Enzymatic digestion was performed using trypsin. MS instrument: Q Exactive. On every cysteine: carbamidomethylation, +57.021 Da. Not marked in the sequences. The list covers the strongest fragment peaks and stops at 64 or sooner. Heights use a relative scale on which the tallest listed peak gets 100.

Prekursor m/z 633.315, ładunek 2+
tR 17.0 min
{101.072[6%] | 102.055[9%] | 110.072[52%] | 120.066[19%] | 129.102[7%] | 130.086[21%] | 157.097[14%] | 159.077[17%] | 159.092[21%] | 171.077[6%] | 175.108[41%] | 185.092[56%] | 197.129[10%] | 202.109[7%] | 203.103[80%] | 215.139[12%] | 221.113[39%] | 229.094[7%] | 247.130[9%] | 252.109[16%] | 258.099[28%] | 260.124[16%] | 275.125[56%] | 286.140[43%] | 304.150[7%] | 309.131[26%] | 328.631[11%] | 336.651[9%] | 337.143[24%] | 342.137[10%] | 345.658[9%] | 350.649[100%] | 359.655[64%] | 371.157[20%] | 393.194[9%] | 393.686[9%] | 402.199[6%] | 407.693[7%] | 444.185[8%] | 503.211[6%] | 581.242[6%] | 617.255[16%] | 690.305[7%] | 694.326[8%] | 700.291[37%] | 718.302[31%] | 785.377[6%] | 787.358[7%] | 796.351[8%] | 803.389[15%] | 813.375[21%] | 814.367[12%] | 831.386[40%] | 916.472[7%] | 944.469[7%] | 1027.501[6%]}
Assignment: HHNNNTLITTT (99%)
Molecular formula: C52H84N18O19; Calculated monoisotopic mass: 1264.6160 Da; Explained intensity: 64%; Cleavages seen: 8 of 10; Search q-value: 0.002; Specificity: one end was not made by the enzyme; Residues whose order the peaks leave open: none
Identified fragments: 120.066 y1, 221.113 y2, 275.125 b2, 503.211 b4, 617.255 b5, 309.131 b5^2, 718.302 b6, 359.655 b6^2, 831.386 b7, 944.469 b8, 102.055 y1-H2O, 203.103 y2-H2O, 304.150 y3-H2O, 371.157 b3-H2O, 700.291 b6-H2O, 350.649 b6-H2O^2, 813.375 b7-H2O, 814.367 b7-NH3, 1027.501 b9-H2O, 247.130 a2, 690.305 a6, 803.389 a7, 916.472 a8, 197.129 int. TL-H2O, 215.139 int. TL, 229.094 int. NN, 252.109 int. HN, 444.185 int. NNNT, 110.072 Imm-H